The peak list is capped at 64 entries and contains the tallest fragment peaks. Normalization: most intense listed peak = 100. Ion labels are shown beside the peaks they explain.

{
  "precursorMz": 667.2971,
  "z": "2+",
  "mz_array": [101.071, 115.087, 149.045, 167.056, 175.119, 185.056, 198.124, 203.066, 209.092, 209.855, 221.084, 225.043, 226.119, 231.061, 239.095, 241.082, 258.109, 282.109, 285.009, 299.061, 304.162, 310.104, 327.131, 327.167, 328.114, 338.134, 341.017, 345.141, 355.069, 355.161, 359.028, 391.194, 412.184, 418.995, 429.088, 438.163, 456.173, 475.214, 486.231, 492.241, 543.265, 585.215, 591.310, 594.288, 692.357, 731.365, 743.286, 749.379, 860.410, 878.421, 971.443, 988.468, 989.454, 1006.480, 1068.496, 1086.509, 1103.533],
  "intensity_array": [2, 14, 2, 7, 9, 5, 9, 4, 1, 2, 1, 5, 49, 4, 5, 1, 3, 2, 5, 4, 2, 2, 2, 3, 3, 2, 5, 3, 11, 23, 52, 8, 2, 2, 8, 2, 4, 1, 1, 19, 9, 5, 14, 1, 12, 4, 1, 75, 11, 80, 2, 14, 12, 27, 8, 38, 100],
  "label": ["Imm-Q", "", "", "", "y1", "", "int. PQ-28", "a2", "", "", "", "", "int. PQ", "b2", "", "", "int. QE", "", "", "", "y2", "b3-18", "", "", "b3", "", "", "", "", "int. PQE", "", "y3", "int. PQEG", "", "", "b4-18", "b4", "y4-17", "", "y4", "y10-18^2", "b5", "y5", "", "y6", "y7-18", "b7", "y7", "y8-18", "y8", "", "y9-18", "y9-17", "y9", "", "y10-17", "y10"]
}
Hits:
#1 DDPQEGTVTSER (very high, 99%)
PTMs: none
Calculated monoisotopic mass: 1332.5794 Da
Explained intensity: 78%
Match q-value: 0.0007
From protein: Putative Surface associated S-layer protein (NCAV_0187, A0A2K5AP30)
Location: 416-427
Measured neutral mass: 1332.580 Da
Order not shown by the fragments: none

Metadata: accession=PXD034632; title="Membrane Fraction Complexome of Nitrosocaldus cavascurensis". The sample was prepared from Candidatus Nitrosocaldus cavascurensis. Sample details: material: cell membrane fraction; medium: freshwater medium with 1 mM ammonium chloride and 1 mM pyruvate; setting: bioreactor batch culture at 68 °C, pH 7.0; extract: n-dodecyl-beta-D-maltoside solubilized membrane proteins, blue-native PAGE gel bands. The digesting enzyme was trypsin. Tandem mass spectra were obtained on Q Exactive HF. Fragment peaks have been charge-reduced to 1+ wherever their charge could be determined.